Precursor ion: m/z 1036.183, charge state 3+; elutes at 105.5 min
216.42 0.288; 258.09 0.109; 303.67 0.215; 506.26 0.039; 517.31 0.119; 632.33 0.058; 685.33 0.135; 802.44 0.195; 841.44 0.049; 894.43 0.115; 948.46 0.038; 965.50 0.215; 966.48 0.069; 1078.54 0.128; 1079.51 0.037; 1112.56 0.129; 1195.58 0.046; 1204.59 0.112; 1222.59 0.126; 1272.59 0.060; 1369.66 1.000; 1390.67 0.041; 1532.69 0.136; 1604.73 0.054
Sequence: EAGATEVHVAIGSPALAYPC(cam)FYGIDIQTR
Estimated probability: 90%
PTMs: carbamidomethylation on C20
Formula: C139H212N36O43S
Calculated monoisotopic mass: 3105.5230 Da
Intensity explained: 77%
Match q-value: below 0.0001
Protein: Amidophosphoribosyltransferase (purF, A0AAX1K2K2)
Position in protein: 375-403
Observed mass: 3105.527 Da
Order taken from the database: E1-V9, A10-I11, G12-S13, P14-A15, L16-A17, G23-I24, I26-R29
Fragment matches:
  517.31 y4
  632.33 y5
  802.44 y7
  965.50 y8
  1112.56 y9
  1272.59 y10
  1369.66 y11
  685.33 y11^2+
  1532.69 y12
  894.43 b9
  1078.54 b11
  1222.59 b13
  1390.67 b15
  948.46 y8-NH3
  1204.59 b13-H2O
  258.09 PC(cam) internal

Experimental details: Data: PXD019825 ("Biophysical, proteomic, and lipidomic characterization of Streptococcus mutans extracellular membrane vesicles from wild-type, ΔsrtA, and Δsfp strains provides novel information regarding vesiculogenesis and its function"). Organism of origin: Streptococcus mutans serotype C. The sample: material: cytoplasmic membrane; medium: Terleckyj defined medium; genotype: wild type. Protein digestion was performed with trypsin. Instrument = Q Exactive HF.